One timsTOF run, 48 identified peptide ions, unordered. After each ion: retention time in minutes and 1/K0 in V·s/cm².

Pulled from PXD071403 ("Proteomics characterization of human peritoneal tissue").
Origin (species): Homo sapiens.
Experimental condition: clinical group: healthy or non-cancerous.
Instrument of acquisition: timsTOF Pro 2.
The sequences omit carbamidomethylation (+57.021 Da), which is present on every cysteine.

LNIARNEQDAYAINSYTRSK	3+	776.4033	15.6	0.999
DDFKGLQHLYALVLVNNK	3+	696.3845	33.3	0.860
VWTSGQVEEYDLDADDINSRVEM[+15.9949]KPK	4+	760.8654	22.4	0.923
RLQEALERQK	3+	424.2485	5.1	0.723
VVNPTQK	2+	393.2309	4.0	0.723
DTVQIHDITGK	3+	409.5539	12.2	0.700
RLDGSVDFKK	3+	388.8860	6.9	0.706
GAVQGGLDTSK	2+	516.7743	5.9	0.814
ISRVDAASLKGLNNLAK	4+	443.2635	17.5	0.770
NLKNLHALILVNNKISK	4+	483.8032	17.6	0.814
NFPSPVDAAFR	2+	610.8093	24.7	0.854
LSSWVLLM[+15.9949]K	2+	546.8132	26.1	0.827
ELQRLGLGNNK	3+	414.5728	9.6	0.708
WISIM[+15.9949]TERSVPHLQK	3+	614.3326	17.7	0.850
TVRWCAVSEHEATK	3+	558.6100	8.5	0.807
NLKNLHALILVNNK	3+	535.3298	17.8	0.843
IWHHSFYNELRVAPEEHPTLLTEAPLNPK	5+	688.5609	25.8	0.937
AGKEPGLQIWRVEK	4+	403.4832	15.8	0.715
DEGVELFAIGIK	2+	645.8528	33.4	0.913
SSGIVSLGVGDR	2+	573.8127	17.5	0.856
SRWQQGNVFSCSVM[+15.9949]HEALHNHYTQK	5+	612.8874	14.9	0.837
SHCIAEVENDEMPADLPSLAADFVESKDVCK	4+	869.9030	33.5	0.950
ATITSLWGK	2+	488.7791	22.9	0.782
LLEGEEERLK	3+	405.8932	10.7	0.718
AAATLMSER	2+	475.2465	8.8	0.783
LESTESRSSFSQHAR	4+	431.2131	5.1	0.746
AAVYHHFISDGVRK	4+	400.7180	8.1	0.733
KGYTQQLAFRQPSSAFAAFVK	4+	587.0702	26.4	0.841
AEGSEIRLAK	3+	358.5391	7.0	0.681
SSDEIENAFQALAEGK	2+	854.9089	33.6	1.025
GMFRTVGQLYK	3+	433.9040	17.3	0.717
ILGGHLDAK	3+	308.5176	7.8	0.705
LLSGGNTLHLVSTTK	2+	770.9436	17.2	1.068
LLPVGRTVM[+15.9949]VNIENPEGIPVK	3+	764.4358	26.9	0.902
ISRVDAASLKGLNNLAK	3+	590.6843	17.5	0.903
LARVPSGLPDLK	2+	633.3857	18.1	0.929
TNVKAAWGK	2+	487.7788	5.9	0.803
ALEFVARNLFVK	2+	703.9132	28.0	0.974
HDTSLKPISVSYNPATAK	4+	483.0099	14.0	0.803
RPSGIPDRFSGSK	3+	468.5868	7.5	0.766
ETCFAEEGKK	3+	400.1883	4.7	0.696
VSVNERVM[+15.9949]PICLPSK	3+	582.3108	17.2	0.869
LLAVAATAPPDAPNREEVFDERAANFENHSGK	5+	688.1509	21.8	0.919
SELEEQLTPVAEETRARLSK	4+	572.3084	23.0	0.789
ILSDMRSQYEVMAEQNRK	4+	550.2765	16.2	0.809
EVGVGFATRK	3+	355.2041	8.7	0.693
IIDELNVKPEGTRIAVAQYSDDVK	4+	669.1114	22.7	0.903
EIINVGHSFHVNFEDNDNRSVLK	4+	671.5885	23.7	0.902